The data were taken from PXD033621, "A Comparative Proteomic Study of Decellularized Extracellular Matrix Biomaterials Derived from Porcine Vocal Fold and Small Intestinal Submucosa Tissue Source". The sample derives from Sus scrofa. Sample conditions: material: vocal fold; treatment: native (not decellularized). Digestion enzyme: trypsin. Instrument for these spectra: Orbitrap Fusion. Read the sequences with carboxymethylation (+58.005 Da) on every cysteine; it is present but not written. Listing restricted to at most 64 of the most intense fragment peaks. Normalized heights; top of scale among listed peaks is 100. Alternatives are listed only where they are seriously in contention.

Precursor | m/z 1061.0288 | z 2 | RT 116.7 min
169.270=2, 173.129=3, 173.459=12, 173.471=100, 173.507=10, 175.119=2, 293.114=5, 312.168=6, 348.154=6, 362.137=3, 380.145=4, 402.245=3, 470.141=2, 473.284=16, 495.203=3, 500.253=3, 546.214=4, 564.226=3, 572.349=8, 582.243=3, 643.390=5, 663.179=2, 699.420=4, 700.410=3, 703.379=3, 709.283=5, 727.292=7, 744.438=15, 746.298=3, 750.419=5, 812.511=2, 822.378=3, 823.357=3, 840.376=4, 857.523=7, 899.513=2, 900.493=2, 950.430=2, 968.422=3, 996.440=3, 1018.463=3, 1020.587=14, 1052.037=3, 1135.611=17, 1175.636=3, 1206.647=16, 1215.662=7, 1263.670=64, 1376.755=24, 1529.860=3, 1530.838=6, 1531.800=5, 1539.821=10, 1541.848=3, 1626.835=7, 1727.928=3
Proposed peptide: TTYESYLGADYITAVANLR [very high, 99%]
Mods: none
Formula: C95H145N23O32
Calculated monoisotopic mass: 2120.0426 Da
Neutral mass: 2120.043 Da
Stretches of unproven order: T1-S5, N17-L18
Peak assignments:
m/z 175.12: y1
m/z 293.11: int. YE
m/z 348.15: b3-H2O
m/z 362.14: int. YES-H2O
m/z 380.15: int. YES
m/z 402.25: y3
m/z 473.28: y4
m/z 564.23: b5-H2O
m/z 572.35: y5
m/z 582.24: b5
m/z 643.39: y6
m/z 727.29: b6-H2O
m/z 744.44: y7
m/z 840.38: b7-H2O
m/z 857.52: y8
m/z 1020.59: y9
m/z 1135.61: y10
m/z 1206.65: y11
m/z 1263.67: y12
m/z 1376.76: y13
m/z 1539.82: y14